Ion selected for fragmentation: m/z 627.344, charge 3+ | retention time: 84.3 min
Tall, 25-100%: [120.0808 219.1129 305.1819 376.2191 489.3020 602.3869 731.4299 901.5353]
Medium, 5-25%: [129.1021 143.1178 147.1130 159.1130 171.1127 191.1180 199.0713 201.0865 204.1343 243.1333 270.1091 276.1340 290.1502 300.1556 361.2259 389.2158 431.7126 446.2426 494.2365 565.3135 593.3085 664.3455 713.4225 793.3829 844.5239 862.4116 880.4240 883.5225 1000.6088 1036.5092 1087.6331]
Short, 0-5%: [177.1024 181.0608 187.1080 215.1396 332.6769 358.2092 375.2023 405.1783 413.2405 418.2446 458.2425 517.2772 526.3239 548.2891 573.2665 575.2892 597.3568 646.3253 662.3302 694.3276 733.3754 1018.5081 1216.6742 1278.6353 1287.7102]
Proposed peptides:
1) FAAVGFAESVGLELLATGK, probability 99%
Molecular formula: C87H138N20O26
Monoisotopic mass: 1879.0091 Da
Bond coverage: 17 of 18
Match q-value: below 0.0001
Residues the ladder does not order: F1-A2
What each peak is: y1 at 147.1130, y2 at 204.1343, y3 at 305.1819, y4 at 376.2191, y5 at 489.3020, y6 at 602.3869, y7 at 731.4299, y9 at 901.5353, y10 at 1000.6088, y11 at 1087.6331, y12 at 1216.6742, y13 at 1287.7102, b2 at 219.1129, b3 at 290.1502, b4 at 389.2158, b5 at 446.2426, b6 at 593.3085, b7 at 664.3455, b8 at 793.3829, b9 at 880.4240, b11 at 1036.5092, b13 at 1278.6353, y1-H2O at 129.1021, y2-NH3 at 187.1080, y4-H2O at 358.2092, y7-H2O at 713.4225, y9-H2O at 883.5225, b9-H2O at 862.4116, b11-H2O at 1018.5081, a2 at 191.1180, a4 at 361.2259, a5 at 418.2446, a6 at 565.3135, internal AV-CO at 143.1178, internal AV at 171.1127, internal AE at 201.0865, internal LE-CO at 215.1396, internal LE at 243.1333, internal GFA at 276.1340, internal GLE at 300.1556, internal AVGF at 375.2023, internal GFAE at 405.1783, internal GLEL at 413.2405, immonium F at 120.0808

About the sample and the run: Taxon: Scophthalmus maximus. Peptides were generated by digestion with trypsin. MS instrument: Q Exactive HF | fragmentation: HCD.